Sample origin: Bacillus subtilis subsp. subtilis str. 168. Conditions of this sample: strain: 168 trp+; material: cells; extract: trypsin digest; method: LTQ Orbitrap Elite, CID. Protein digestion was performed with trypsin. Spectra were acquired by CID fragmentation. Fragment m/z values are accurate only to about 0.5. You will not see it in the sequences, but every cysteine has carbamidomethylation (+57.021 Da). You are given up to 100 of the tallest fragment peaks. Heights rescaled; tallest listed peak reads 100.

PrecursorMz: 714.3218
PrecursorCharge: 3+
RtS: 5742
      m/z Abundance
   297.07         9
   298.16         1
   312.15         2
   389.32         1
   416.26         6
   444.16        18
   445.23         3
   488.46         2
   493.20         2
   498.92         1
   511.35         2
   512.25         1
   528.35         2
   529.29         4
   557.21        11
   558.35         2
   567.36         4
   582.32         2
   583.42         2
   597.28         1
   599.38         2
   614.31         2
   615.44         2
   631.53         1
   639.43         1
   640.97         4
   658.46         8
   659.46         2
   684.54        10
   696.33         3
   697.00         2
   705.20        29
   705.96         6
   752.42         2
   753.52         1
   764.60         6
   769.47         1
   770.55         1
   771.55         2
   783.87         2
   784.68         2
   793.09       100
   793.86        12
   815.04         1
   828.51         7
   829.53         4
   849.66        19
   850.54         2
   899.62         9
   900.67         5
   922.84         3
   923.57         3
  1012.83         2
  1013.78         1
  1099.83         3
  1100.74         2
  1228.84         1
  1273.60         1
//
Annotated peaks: {"y2": 312.15, "y7": 899.62, "y9^2+": 567.36, "y10^2+": 640.97, "y11^2+": 684.54, "y12^2+": 764.60, "y13^2+": 793.09, "y14^2+": 849.66, "y15^2+": 922.84, "y16^3+": 658.46, "b3": 297.07, "b4": 444.16, "b5": 557.21, "b6": 614.31, "y6-18": 752.42, "y13-18^2+": 783.87, "b4 isotope": 445.23, "b5 isotope": 558.35, "y6-18 isotope": 753.52, "y7 isotope": 900.67}
ID: [Gln->pyro-Glu]-QGQFLGCSFHPELTEDHR, 0.99
Elemental formula: C93H133N27O30S | Cleavages seen: 10 of 17 | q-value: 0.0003 | Order not fixed by the main ion series: Q1-G2, H10-P11, E12-D16, H17-R18